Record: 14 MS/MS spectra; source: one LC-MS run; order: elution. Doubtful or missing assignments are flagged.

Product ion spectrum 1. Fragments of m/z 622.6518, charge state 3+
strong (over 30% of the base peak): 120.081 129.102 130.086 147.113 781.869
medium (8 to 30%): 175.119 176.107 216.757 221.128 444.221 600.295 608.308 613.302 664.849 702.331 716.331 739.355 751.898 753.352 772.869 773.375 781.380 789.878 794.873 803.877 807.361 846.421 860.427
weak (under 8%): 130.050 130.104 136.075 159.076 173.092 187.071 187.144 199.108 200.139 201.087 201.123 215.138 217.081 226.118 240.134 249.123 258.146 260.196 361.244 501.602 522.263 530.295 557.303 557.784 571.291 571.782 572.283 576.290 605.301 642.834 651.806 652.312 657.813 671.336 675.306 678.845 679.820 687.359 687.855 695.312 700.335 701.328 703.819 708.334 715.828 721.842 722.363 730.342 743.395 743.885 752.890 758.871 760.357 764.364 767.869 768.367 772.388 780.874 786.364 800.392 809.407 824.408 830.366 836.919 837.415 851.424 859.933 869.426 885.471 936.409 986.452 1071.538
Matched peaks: 147.113 -> y1; 260.196 -> y2; 361.244 -> y3; 530.295 -> y9 2+; 751.898 -> y13 2+; 501.602 -> y13 3+; 809.407 -> y14 2+; 859.933 -> y15 2+; 249.123 -> b2; 807.361 -> b7; 936.409 -> b8; 675.306 -> b11 2+; 703.819 -> b12 2+; 753.352 -> b13 2+; 803.877 -> b14 2+; 860.427 -> b15 2+; 129.102 -> y1-H2O; 130.086 -> y1-NH3; 695.312 -> b12-NH3 2+; 794.873 -> b14-H2O 2+; 221.128 -> a2; 240.134 -> int GVT-H2O; 258.146 -> int GVT; 444.221 -> int DTRA; 120.081 -> imm. F; 130.104 -> y1-H2O iso1
Candidates: {"FTDTRADEQERGVTIK": "99%"}
Mass error: +3.0 ppm | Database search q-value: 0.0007

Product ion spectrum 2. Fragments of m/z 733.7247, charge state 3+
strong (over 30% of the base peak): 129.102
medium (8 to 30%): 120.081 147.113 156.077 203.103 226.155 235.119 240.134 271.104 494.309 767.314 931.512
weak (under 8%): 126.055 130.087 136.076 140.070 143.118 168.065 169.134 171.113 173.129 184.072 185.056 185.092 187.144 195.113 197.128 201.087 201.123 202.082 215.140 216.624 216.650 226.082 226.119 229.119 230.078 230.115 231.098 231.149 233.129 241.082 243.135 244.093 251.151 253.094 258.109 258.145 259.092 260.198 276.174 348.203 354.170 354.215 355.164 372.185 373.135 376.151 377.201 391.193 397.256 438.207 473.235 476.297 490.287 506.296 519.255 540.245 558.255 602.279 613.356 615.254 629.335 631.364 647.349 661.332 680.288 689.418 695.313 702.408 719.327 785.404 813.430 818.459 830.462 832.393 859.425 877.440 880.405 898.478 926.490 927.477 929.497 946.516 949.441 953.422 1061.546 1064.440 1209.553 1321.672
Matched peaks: 147.113 -> y1; 260.198 -> y2; 397.256 -> y3; 494.309 -> y4; 631.364 -> y5; 702.408 -> y6; 830.462 -> y7; 931.512 -> y8; 230.078 -> b2; 129.102 -> y1-H2O; 130.087 -> y1-NH3; 476.297 -> y4-H2O; 813.430 -> y7-NH3; 202.082 -> a2
Candidates: {"NDPKQKDIDTLTQAHPHLK": "99%"}
Mass error: +3.6 ppm | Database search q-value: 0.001

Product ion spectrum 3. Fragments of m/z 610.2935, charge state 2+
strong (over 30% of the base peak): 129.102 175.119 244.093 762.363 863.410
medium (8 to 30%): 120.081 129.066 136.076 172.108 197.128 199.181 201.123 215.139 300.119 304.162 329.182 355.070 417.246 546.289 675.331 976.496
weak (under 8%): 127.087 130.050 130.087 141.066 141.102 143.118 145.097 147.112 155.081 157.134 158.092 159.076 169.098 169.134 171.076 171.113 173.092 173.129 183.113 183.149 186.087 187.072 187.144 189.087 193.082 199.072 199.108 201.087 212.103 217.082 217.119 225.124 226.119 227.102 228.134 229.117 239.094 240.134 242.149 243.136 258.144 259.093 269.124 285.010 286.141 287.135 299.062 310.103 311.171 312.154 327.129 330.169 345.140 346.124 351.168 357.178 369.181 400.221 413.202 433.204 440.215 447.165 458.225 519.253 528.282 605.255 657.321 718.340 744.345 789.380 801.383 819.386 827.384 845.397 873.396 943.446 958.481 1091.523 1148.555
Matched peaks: 175.119 -> y1; 304.162 -> y2; 417.246 -> y3; 546.289 -> y4; 675.331 -> y5; 762.363 -> y6; 863.410 -> y7; 976.496 -> y8; 1091.523 -> y9; 1148.555 -> y10; 129.066 -> b2; 244.093 -> b3; 357.178 -> b4; 458.225 -> b5; 158.092 -> y1-NH3; 287.135 -> y2-NH3; 400.221 -> y3-NH3; 528.282 -> y4-H2O; 657.321 -> y5-H2O; 845.397 -> y7-H2O; 958.481 -> y8-H2O; 440.215 -> b5-H2O; 329.182 -> a4; 171.076 -> int TS-H2O; 187.144 -> int LT-CO; 189.087 -> int TS; 197.128 -> int LT-H2O; 199.072 -> int SE-H2O; 201.123 -> int DL-CO; 215.139 -> int LT; 217.082 -> int SE; 225.124 -> int EL-H2O; 229.117 -> int DL; 243.136 -> int EL; 259.093 -> int EE; 286.141 -> int GDL; 312.154 -> int DLT-H2O; 330.169 -> int DLT; 346.124 -> int SEE
Candidates: {"AGDLTSEELER": "99%"}
Mass error: -0.3 ppm | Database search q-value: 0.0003

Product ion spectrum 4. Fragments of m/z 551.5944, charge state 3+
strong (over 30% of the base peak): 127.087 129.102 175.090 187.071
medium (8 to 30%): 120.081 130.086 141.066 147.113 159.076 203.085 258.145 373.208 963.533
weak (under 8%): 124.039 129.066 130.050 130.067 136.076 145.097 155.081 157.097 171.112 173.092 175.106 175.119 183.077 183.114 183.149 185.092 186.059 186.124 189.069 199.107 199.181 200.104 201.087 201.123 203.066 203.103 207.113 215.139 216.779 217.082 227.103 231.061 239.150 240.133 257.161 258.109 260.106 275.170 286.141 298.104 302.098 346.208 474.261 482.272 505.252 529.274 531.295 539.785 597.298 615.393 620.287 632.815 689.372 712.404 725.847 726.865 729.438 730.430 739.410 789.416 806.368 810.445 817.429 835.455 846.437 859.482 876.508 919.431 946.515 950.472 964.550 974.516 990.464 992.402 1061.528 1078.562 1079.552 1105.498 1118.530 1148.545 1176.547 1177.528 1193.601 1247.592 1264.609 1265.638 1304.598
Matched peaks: 147.113 -> y1; 275.170 -> y2; 346.208 -> y3; 615.393 -> y5; 729.438 -> y6; 876.508 -> y7; 963.533 -> y8; 482.272 -> y8 2+; 1078.562 -> y9; 539.785 -> y9 2+; 1193.601 -> y10; 597.298 -> y10 2+; 632.815 -> y11 2+; 725.847 -> y13 2+; 203.085 -> b2; 260.106 -> b3; 129.102 -> y1-H2O; 130.086 -> y1-NH3; 257.161 -> y2-H2O; 258.145 -> y2-NH3; 712.404 -> y6-NH3; 859.482 -> y7-NH3; 946.515 -> y8-NH3; 1061.528 -> y9-NH3; 1247.592 -> y11-NH3; 175.090 -> a2; 258.109 -> int GEA; 302.098 -> int ADD; 505.252 -> int SFNR; 120.081 -> imm. F
Candidates: {"AMGEADDSFNRLAQK": "99%"}
Mass error: -0.6 ppm | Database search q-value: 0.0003

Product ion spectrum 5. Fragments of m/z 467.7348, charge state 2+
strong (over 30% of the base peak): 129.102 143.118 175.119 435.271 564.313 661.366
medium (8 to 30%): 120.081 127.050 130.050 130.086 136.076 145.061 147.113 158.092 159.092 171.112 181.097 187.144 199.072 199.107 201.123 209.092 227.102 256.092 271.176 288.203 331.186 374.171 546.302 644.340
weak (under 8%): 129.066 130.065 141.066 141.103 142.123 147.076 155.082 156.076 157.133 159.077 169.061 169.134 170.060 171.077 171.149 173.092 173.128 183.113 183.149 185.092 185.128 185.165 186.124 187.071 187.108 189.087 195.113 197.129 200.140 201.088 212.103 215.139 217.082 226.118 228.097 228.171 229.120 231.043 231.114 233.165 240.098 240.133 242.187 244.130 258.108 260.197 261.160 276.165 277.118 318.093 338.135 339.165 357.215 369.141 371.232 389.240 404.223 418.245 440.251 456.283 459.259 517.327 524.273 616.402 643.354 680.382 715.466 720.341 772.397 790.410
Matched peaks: 175.119 -> y1; 288.203 -> y2; 435.271 -> y3; 564.313 -> y4; 661.366 -> y5; 331.186 -> y5 2+; 790.410 -> y6; 145.061 -> b2; 158.092 -> y1-NH3; 271.176 -> y2-NH3; 418.245 -> y3-NH3; 546.302 -> y4-H2O; 643.354 -> y5-H2O; 644.340 -> y5-NH3; 772.397 -> y6-H2O; 127.050 -> b2-H2O; 256.092 -> b3-H2O; 189.087 -> int SE-CO; 199.072 -> int SE-H2O; 199.107 -> int EP-CO; 209.092 -> int EP-H2O; 217.082 -> int SE; 227.102 -> int EP; 233.165 -> int FL-CO; 261.160 -> int FL; 277.118 -> int EF; 374.171 -> int PEF; 120.081 -> imm. F
Candidates: {"GSEPEFLR": "99%"}
Mass error: -0.6 ppm | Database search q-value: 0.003

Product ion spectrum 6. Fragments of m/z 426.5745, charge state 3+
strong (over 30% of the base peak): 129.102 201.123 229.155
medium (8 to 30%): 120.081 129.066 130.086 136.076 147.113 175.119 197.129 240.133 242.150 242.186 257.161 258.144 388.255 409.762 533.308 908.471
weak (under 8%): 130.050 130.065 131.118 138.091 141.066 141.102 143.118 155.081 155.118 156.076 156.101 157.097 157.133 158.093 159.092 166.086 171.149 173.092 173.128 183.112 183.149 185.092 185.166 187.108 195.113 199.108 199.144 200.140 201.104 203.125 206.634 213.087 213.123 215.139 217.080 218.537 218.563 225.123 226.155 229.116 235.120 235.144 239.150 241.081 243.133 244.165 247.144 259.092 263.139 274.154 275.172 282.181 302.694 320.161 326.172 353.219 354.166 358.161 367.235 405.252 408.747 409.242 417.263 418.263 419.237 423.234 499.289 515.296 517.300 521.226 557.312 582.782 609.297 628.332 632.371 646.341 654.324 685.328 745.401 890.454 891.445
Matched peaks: 147.113 -> y1; 275.172 -> y2; 138.091 -> y2 2+; 388.255 -> y3; 517.300 -> y4; 646.341 -> y5; 745.401 -> y6; 908.471 -> y7; 129.066 -> b2; 242.150 -> b3; 533.308 -> b5; 632.371 -> b6; 890.454 -> b8; 129.102 -> y1-H2O; 130.086 -> y1-NH3; 257.161 -> y2-H2O; 258.144 -> y2-NH3; 499.289 -> y4-H2O; 628.332 -> y5-H2O; 891.445 -> y7-NH3; 353.219 -> b4-NH3; 515.296 -> b5-H2O; 358.161 -> int VEE; 405.252 -> int LKY; 521.226 -> int YVEE; 136.076 -> imm. Y
Candidates: {"GALKYVEELQK": "50%", "GALKYVEEIQK": "50%"}

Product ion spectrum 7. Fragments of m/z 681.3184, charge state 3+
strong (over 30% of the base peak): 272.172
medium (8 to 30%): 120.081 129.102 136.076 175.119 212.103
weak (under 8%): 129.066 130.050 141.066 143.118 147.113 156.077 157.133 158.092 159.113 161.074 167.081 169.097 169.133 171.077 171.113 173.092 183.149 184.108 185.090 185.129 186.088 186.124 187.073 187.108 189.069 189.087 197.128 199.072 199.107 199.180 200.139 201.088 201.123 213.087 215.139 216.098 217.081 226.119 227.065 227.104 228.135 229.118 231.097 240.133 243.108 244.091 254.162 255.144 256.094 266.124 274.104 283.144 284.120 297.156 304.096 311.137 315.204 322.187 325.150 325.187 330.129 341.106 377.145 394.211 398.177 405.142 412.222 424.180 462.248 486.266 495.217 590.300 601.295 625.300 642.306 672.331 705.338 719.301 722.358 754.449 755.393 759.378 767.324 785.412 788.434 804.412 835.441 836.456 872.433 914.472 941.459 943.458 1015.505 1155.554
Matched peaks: 175.119 -> y1; 272.172 -> y2; 486.266 -> y4; 601.295 -> y5; 672.331 -> y6; 785.412 -> y7; 1015.505 -> y9; 189.069 -> b2; 304.096 -> b3; 405.142 -> b4; 158.092 -> y1-NH3; 254.162 -> y2-H2O; 255.144 -> y2-NH3; 161.074 -> a2; 157.133 -> int LA-CO; 171.113 -> int TP-CO; 184.108 -> int PN-CO; 185.090 -> int PD-CO; 185.129 -> int LA; 187.073 -> int DA; 189.087 -> int DT-CO; 199.072 -> int DT-H2O; 199.107 -> int TP; 200.139 -> int AK; 212.103 -> int PN; 213.087 -> int PD; 217.081 -> int DT; 231.097 -> int TE; 256.094 -> int GDT-H2O; 274.104 -> int GDT; 330.129 -> int DVD; 424.180 -> int PNPD; 495.217 -> int PNPDA; 642.306 -> int PDAKTE
Candidates: {"MGDTPNPDAKTELADVDPR": "98%"}
Mass error: -4.3 ppm | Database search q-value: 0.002

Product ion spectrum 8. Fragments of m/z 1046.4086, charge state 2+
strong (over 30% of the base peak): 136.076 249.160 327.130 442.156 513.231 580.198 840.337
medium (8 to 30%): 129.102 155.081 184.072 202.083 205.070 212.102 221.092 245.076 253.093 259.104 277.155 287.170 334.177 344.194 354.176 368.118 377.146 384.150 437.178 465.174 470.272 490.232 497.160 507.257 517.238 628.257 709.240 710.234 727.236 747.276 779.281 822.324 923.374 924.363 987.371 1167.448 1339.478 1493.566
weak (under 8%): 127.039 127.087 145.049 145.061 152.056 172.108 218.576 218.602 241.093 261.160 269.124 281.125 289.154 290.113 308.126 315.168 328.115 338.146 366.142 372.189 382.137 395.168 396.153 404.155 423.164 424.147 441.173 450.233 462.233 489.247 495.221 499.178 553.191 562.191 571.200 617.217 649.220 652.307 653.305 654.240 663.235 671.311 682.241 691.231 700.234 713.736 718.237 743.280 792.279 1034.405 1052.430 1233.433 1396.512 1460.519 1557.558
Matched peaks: 513.231 -> y4; 628.257 -> y5; 743.280 -> y6; 840.337 -> y7; 987.371 -> y8; 1460.519 -> y13; 1557.558 -> y14; 779.281 -> y14 2+; 277.155 -> b2; 334.177 -> b3; 495.221 -> y4-H2O; 822.324 -> y7-H2O; 923.374 -> y8-CH4SO; 1167.448 -> y10-CH4SO; 1396.512 -> y13-CH4SO; 1493.566 -> y14-CH4SO; 517.238 -> b6-H2O; 671.311 -> b8-H2O; 249.160 -> a2; 184.072 -> int GSG-H2O; 202.083 -> int GSG; 212.102 -> int GGP; 259.104 -> int GSGG; 269.124 -> int GGPG; 290.113 -> int YGS-H2O; 308.126 -> int YGS; 327.130 -> int PGGD; 328.115 -> int PDD; 368.118 -> int DDH; 382.137 -> int HDE; 442.156 -> int PGGDD; 465.174 -> int PDDH; 497.160 -> int DHDE; 571.200 -> int PGGDDE; 580.198 -> int PDDHD; 709.240 -> int PDDHDE; 136.076 -> imm. Y
Candidates: {"LYGSGGPGGDDEM(+15.99)PDDHDEL": "90%"}
Mass error: +0.7 ppm | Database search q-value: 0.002

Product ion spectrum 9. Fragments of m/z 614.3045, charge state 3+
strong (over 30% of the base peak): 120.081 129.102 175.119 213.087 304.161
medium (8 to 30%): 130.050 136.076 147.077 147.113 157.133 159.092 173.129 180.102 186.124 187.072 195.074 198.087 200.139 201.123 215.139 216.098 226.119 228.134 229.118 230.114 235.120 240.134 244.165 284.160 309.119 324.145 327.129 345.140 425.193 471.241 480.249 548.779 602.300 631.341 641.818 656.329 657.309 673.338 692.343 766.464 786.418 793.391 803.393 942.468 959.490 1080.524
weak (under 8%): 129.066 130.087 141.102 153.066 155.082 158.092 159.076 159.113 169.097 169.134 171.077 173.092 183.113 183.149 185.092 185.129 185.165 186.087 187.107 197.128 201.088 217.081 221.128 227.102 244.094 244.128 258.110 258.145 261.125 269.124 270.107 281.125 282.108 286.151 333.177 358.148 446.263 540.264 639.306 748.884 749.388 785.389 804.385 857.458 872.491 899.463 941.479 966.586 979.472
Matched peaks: 175.119 -> y1; 304.161 -> y2; 959.490 -> y8; 480.249 -> y8 2+; 548.779 -> y9 2+; 641.818 -> y10 2+; 692.343 -> y11 2+; 748.884 -> y12 2+; 130.050 -> b1; 345.140 -> b3; 979.472 -> b8; 158.092 -> y1-NH3; 286.151 -> y2-H2O; 941.479 -> y8-H2O; 942.468 -> y8-NH3; 471.241 -> y8-H2O 2+; 540.264 -> y9-NH3 2+; 213.087 -> b2-H2O; 327.129 -> b3-H2O; 425.193 -> int TWH; 159.092 -> imm. W; 749.388 -> y12 2+ iso1
Candidates: {"(+42.01)-STNITWHPSLSRDER": "99%"}
Mass error: +2.9 ppm | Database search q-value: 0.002

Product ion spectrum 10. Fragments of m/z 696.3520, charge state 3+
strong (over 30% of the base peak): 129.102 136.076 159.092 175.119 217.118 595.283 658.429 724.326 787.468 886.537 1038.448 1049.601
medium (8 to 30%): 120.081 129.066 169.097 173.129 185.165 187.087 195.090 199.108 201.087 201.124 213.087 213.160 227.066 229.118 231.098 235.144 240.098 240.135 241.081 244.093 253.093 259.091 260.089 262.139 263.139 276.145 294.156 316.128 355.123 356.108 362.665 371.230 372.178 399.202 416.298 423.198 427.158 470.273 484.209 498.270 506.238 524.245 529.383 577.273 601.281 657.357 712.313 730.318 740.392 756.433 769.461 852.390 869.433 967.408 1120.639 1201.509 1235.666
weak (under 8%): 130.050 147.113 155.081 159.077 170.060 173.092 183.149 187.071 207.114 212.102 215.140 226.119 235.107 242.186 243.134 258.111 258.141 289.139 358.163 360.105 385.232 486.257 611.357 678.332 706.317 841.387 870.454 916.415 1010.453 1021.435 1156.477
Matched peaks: 175.119 -> y1; 416.298 -> y3; 529.383 -> y4; 658.429 -> y5; 787.468 -> y6; 886.537 -> y7; 1049.601 -> y8; 1120.639 -> y9; 1235.666 -> y10; 195.090 -> b2; 294.156 -> b3; 423.198 -> b4; 212.102 -> b4 2+; 524.245 -> b5; 595.283 -> b6; 724.326 -> b7; 362.665 -> b7 2+; 852.390 -> b8; 967.408 -> b9; 484.209 -> b9 2+; 1038.448 -> b10; 1201.509 -> b11; 769.461 -> y6-H2O; 385.232 -> y6-H2O 2+; 276.145 -> b3-H2O; 506.238 -> b5-H2O; 577.273 -> b6-H2O; 289.139 -> b6-H2O 2+; 706.317 -> b7-H2O; 1021.435 -> b10-NH3; 1010.453 -> a10; 155.081 -> int TA-H2O; 159.077 -> int DA-CO; 173.092 -> int TA; 187.071 -> int DA; 201.087 -> int AE; 201.124 -> int VE-CO; 207.114 -> int AY-CO; 213.087 -> int ET-H2O; 215.140 -> int EI-CO; 229.118 -> int VE; 231.098 -> int ET; 235.107 -> int AY; 235.144 -> int YV-CO; 241.081 -> int EE-H2O; 242.186 -> int IK; 243.134 -> int EI; 244.093 -> int QD; 259.091 -> int EE; 263.139 -> int YV; 358.163 -> int VEE; 372.178 -> int EEI; 136.076 -> imm. Y
Candidates: {"HGVETAEQDAYVEEIIKR": "99%"}
Mass error: +0.5 ppm | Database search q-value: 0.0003

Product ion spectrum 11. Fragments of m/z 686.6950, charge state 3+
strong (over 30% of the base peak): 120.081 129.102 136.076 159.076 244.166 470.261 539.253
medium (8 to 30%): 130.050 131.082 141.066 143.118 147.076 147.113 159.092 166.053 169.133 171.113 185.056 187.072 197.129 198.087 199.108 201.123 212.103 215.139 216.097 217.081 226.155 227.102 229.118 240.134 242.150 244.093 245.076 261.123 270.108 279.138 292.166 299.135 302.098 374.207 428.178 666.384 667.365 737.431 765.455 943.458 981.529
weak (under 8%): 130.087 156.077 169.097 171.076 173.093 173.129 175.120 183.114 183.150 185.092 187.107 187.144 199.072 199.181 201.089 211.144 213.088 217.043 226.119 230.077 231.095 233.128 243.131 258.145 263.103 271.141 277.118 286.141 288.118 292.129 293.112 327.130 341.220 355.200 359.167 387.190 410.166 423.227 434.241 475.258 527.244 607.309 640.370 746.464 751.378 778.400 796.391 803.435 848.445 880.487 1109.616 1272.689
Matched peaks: 147.113 -> y1; 244.166 -> y2; 187.107 -> y3 2+; 470.261 -> y4; 666.384 -> y6; 765.455 -> y7; 880.487 -> y8; 981.529 -> y9; 1109.616 -> y10; 1272.689 -> y11; 159.076 -> b2; 216.097 -> b3; 129.102 -> y1-H2O; 130.087 -> y1-NH3; 226.155 -> y2-H2O; 355.200 -> y3-H2O; 141.066 -> b2-H2O; 198.087 -> b3-H2O; 299.135 -> b4-H2O; 428.178 -> b5-H2O; 527.244 -> b6-H2O; 131.082 -> a2; 270.108 -> int GTE-H2O; 288.118 -> int GTE; 341.220 -> int VLQ; 387.190 -> int GTEV; 423.227 -> int PVPE; 136.076 -> imm. Y
Candidates: {"TGGTEVLQYKTDVPVPEPK": "99%"}
Mass error: -2.4 ppm | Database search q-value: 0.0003

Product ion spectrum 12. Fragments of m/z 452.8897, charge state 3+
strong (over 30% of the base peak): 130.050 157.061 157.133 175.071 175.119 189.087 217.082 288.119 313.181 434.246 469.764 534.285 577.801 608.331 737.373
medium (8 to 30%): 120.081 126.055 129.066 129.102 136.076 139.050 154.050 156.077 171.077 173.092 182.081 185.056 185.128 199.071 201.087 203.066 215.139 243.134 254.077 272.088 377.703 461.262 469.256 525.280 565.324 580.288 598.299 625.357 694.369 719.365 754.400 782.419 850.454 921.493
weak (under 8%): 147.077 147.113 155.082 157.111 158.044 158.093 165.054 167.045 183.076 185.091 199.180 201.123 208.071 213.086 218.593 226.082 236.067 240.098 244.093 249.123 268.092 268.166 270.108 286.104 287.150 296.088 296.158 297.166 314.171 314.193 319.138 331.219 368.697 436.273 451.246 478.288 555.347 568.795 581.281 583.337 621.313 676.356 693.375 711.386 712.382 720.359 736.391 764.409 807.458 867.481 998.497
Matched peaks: 175.119 -> y1; 331.219 -> y2; 478.288 -> y3; 625.357 -> y4; 313.181 -> y4 2+; 754.400 -> y5; 377.703 -> y5 2+; 867.481 -> y6; 434.246 -> y6 2+; 469.764 -> y7 2+; 534.285 -> y8 2+; 577.801 -> y9 2+; 621.313 -> y10 2+; 203.066 -> b2; 158.093 -> y1-NH3; 314.193 -> y2-NH3; 461.262 -> y3-NH3; 608.331 -> y4-NH3; 736.391 -> y5-H2O; 737.373 -> y5-NH3; 368.697 -> y5-H2O 2+; 850.454 -> y6-NH3; 921.493 -> y7-NH3; 525.280 -> y8-H2O 2+; 568.795 -> y9-H2O 2+; 185.056 -> b2-H2O; 272.088 -> b3-H2O; 175.071 -> a2; 157.133 -> int AI-CO; 173.092 -> int EA-CO; 183.076 -> int EA-H2O; 185.128 -> int AI; 189.087 -> int SE-CO; 199.071 -> int SE-H2O; 201.087 -> int EA; 215.139 -> int IE-CO; 217.082 -> int SE; 243.134 -> int IE; 270.108 -> int SEA-H2O; 288.119 -> int SEA; 296.158 -> int EAI-H2O; 314.171 -> int EAI; 451.246 -> int FFR; 580.288 -> int EFFR; 120.081 -> imm. F
Candidates: {"DSSEAIEFFRR": "99%"}
Mass error: +0.2 ppm | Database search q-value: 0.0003

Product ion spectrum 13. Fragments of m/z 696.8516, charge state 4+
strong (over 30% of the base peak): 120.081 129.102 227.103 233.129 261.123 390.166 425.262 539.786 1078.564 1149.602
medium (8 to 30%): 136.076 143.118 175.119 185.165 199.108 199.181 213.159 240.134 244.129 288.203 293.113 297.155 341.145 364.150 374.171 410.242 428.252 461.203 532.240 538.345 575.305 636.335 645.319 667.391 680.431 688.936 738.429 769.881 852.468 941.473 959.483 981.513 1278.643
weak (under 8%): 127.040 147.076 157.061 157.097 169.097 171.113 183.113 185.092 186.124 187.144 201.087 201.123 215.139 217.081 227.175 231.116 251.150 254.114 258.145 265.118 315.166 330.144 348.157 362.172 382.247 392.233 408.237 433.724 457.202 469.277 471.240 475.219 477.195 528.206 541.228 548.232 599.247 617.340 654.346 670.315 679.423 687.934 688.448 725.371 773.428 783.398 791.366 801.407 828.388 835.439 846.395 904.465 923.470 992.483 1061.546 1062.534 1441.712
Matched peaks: 175.119 -> y1; 288.203 -> y2; 425.262 -> y3; 538.345 -> y4; 667.391 -> y5; 738.429 -> y6; 852.468 -> y7; 981.513 -> y8; 1078.564 -> y9; 539.786 -> y9 2+; 1149.602 -> y10; 575.305 -> y10 2+; 1278.643 -> y11; 1441.712 -> y12; 769.881 -> y13 2+; 992.483 -> y18 2+; 315.166 -> b3; 428.252 -> b4; 654.346 -> b6; 801.407 -> b7; 959.483 -> b9; 408.237 -> y3-NH3; 835.439 -> y7-NH3; 1061.546 -> y9-NH3; 297.155 -> b3-H2O; 410.242 -> b4-H2O; 636.335 -> b6-H2O; 783.398 -> b7-H2O; 941.473 -> b9-H2O; 471.240 -> b9-H2O 2+; 143.118 -> int GI-CO; 157.097 -> int SP-CO; 169.097 -> int AP; 171.113 -> int GI; 183.113 -> int IS-H2O; 185.092 -> int SP; 186.124 -> int GK; 199.108 -> int PE-CO; 201.087 -> int EA; 201.123 -> int IS; 227.103 -> int PE; 233.129 -> int PY-CO; 240.134 -> int GIS-H2O; 251.150 -> int IH; 258.145 -> int GIS; 261.123 -> int PY; 265.118 -> int YE-CO; 293.113 -> int YE; 330.144 -> int SPY-H2O; 341.145 -> int PEN; 348.157 -> int SPY; 364.150 -> int YEA; 374.171 -> int PEF; 390.166 -> int PYE; 461.203 -> int PYEA; 475.219 -> int PEFT; 477.195 -> int SPYE; 532.240 -> int PEFTG; 541.228 -> int PENAE; 120.081 -> imm. F; 136.076 -> imm. Y
Candidates: {"EGKIPEFTGISSPYEAPENAEIHIR": "98%"}
Mass error: +0.2 ppm | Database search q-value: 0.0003

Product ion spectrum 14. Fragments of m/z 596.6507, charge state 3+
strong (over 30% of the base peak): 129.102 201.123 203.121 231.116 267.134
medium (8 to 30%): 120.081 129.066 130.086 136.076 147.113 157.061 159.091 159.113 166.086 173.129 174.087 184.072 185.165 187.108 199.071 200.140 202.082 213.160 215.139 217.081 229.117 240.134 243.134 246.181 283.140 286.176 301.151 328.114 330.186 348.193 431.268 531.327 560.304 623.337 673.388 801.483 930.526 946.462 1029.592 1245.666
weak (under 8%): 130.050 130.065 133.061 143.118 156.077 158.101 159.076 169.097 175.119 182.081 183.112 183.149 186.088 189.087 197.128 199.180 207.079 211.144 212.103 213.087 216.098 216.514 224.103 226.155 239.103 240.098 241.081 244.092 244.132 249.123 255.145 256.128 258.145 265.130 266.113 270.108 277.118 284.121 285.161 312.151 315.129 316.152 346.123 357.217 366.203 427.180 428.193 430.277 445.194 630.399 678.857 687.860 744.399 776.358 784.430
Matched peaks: 147.113 -> y1; 246.181 -> y2; 560.304 -> y5; 673.388 -> y6; 801.483 -> y7; 930.526 -> y8; 1029.592 -> y9; 1245.666 -> y11; 623.337 -> y11 2+; 687.860 -> y12 2+; 744.399 -> y13 2+; 202.082 -> b2; 301.151 -> b3; 129.102 -> y1-H2O; 130.086 -> y1-NH3; 357.217 -> y3-NH3; 678.857 -> y12-H2O 2+; 184.072 -> b2-H2O; 283.140 -> b3-H2O; 284.121 -> b3-NH3; 174.087 -> a2; 315.129 -> int EGQ; 316.152 -> int SEV; 328.114 -> int ESE-H2O; 346.123 -> int ESE; 445.194 -> int ESEV
Candidates: {"NSVLESEVEKLEGQVK": "99%"}
Mass error: -0.6 ppm | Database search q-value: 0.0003

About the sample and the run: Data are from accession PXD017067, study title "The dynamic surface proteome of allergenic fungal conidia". Recorded for this sample: organism: Alternaria alternata; material: resting conidia. Digestion: trypsin. Tandem mass spectra were obtained on Q Exactive.